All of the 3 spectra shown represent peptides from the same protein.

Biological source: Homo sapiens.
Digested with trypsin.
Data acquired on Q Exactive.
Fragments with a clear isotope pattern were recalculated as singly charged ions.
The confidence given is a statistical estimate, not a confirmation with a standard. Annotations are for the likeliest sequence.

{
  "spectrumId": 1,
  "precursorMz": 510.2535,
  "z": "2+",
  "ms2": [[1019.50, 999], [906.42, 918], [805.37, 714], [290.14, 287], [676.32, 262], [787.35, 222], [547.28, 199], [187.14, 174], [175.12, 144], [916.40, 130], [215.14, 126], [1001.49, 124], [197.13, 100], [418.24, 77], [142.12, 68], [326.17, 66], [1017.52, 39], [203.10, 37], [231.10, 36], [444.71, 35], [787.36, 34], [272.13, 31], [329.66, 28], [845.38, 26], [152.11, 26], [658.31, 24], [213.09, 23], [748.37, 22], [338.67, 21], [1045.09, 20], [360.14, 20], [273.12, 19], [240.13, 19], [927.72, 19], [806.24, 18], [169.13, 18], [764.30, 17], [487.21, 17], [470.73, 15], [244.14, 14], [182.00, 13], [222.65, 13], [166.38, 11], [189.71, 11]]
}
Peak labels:
175.12 y1 +R
290.14 y2 +N[+0.9840]
418.24 y3 +K
547.28 y4 +E
676.32 y5 +E
338.67 y5++
805.37 y6 +E
906.42 y7 +T
215.14 b2 +LT
845.38 b7
272.13 y2-H2O
273.12 y2-NH3
658.31 y5-H2O
329.66 y5-H2O++
787.35 y6-H2O
444.71 y7-H2O++
197.13 b2-H2O
326.17 b3-H2O
187.14 a2
1019.50 prec
203.10 int TE-CO
213.09 int TE-H2O
231.10 int TE
360.14 int TEE
Match: LTEEEKN[+0.9840]R (prob. 0.99)

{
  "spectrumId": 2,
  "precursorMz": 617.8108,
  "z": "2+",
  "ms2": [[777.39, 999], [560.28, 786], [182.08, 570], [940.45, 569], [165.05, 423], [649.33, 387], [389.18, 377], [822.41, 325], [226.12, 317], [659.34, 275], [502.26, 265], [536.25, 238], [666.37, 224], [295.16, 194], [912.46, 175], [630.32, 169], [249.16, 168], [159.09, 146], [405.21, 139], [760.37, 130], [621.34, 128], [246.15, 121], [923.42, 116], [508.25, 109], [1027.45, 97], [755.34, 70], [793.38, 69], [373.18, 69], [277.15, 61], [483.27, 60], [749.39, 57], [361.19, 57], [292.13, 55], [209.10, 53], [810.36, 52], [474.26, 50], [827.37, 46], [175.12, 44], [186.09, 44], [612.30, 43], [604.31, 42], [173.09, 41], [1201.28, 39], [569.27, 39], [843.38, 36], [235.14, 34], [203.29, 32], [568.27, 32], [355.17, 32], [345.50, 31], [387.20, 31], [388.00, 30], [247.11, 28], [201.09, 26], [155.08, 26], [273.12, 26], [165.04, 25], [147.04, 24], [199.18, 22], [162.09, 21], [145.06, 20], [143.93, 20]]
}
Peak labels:
182.08 y1 +Y
295.16 y2 +L
373.18 b3 +FPQ
536.25 b4 +Y
649.33 b5 +L
777.39 b6 +Q
940.45 b7 +Y
277.15 y2-H2O
568.27 y4-H2O
760.37 b6-NH3
923.42 b7-NH3
508.25 a4
621.34 a5
749.39 a6
912.46 a7
389.18 int PQY
405.21 int QYL
502.26 int PQYL
630.32 int PQYLQ
793.38 int PQYLQY
Match: FPQYLQYLY (prob. 0.99)

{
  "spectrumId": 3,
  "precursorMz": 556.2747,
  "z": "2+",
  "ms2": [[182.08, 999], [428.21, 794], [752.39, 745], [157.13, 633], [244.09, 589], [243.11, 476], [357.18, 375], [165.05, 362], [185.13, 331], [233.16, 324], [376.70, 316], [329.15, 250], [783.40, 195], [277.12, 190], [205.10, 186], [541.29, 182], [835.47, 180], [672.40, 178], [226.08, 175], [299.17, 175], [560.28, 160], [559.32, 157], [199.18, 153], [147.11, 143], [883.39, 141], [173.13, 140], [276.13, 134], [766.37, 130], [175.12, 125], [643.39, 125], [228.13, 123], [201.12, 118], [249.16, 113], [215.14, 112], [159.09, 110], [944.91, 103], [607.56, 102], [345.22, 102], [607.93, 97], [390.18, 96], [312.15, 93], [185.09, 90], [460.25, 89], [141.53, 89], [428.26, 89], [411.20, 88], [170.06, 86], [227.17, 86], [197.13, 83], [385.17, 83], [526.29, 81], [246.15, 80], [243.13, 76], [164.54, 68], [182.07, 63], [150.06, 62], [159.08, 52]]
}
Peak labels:
182.08 y1 +Y
329.15 y2 +F
185.13 b2 +AL
299.17 b3 +N
428.21 b4 +E
541.29 b5 +I
783.40 b7 +NQ
766.37 b7-NH3
157.13 a2
357.18 int LNE
390.18 int NQF
Match: ALNEINQFY (prob. 0.99)

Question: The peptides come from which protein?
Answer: Alpha-S2-casein (CSN1S2, P02663, Bos taurus).

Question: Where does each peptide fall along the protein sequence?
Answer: ALNEINQFY (96-104), FPQYLQYLY (107-115), LTEEEKNR (168-175).

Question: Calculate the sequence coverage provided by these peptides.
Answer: 12% (26 of 222 residues).